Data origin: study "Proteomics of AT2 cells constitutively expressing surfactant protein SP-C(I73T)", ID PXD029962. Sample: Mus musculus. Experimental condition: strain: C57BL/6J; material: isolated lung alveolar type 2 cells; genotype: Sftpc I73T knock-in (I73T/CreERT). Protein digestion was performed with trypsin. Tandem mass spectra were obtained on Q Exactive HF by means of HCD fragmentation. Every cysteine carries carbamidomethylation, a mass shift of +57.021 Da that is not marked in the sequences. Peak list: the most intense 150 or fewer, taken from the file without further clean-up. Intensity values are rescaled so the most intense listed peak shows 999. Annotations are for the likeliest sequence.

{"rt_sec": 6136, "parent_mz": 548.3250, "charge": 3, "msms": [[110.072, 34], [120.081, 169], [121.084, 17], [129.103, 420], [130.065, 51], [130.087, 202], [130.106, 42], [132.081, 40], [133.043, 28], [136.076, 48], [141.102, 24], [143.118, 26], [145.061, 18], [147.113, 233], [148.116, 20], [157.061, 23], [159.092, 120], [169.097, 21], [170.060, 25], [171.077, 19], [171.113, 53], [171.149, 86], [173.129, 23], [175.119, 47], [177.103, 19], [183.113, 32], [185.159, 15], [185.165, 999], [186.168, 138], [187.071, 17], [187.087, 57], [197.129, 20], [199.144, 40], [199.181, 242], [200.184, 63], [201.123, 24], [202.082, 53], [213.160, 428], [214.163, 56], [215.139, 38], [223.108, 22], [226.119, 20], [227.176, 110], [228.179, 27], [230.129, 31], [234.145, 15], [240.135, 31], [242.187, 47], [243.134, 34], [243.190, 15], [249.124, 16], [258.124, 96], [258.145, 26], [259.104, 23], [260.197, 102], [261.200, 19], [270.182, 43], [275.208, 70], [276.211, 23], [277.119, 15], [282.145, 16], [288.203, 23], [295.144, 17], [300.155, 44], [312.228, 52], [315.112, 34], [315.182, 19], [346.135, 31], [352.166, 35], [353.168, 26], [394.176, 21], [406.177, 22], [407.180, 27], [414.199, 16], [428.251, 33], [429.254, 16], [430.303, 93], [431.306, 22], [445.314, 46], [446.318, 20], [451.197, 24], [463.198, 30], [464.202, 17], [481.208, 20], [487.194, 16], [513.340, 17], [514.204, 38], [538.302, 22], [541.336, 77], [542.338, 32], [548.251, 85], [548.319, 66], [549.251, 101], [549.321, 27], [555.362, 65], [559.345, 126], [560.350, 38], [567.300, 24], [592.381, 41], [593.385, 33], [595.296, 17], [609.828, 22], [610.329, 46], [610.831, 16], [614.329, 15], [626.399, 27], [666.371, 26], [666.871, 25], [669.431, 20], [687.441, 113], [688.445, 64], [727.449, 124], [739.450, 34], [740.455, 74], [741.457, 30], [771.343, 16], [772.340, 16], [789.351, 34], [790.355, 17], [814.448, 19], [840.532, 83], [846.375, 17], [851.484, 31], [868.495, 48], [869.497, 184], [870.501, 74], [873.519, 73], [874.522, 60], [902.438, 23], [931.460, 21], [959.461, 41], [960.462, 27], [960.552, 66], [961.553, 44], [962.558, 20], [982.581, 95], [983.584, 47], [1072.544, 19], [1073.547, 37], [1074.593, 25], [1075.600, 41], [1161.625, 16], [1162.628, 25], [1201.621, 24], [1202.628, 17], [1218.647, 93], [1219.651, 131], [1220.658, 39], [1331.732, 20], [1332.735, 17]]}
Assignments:
  147.113 y(1) +K
  260.197 y(2) +L
  430.303 y(4) +GL
  559.345 y(5) +E
  687.441 y(6) +K
  873.519 y(7) +W
  960.552 y(8) +S
  1074.593 y(9) +N
  1161.625 y(10) +S
  1218.647 y(11) +G
  609.828 y(11)++
  1331.732 y(12) +L
  666.371 y(12)++
  213.160 b(2) +IV
  312.228 b(3) +V
  129.103 y(1)-H2O
  130.087 y(1)-NH3
  242.187 y(2)-H2O
  541.336 y(5)-H2O
  669.431 y(6)-H2O
  1201.621 y(11)-NH3
  185.165 a(2)
  548.319 precursor+++
  143.118 internal LG-CO
  145.061 internal GS
  171.113 internal LG
  171.149 internal VV-CO
  187.071 internal EG
  199.144 internal VV
  199.181 internal LL-CO
  202.082 internal SN
  227.176 internal LL
  240.135 internal KE-H2O
  258.145 internal KE
  259.104 internal GSN
  270.182 internal VLG
  282.145 internal EGL-H2O
  300.155 internal EGL
  315.182 internal WK
  346.135 internal GSNS
  428.251 internal KEGL
  159.092 W immonium
  130.106 y(1)-H2O 13C
  148.116 y(1) 13C
  186.168 a(2) 13C
  200.184 internal LL-CO 13C
  214.163 b(2) 13C
  228.179 internal LL 13C
  243.190 y(2)-H2O 13C
  261.200 y(2) 13C
  429.254 internal KEGL 13C
  431.306 y(4) 13C
  542.338 y(5)-H2O 13C
  560.350 y(5) 13C
  666.871 y(12)++ 13C
  688.445 y(6) 13C
  874.522 y(7) 13C
  961.553 y(8) 13C
  962.558 y(8) 13C2
  1202.628 y(11)-NH3 13C
  1219.651 y(11) 13C
  1220.658 y(11) 13C2
  1332.735 y(12) 13C
Rank 1: IVVLGSNSWKEGLLK
Match confidence: very high
Other candidates: nothing close
Molecular formula: C76H127N19O21
Calculated monoisotopic mass: 1641.9454 Da
Species: Mus musculus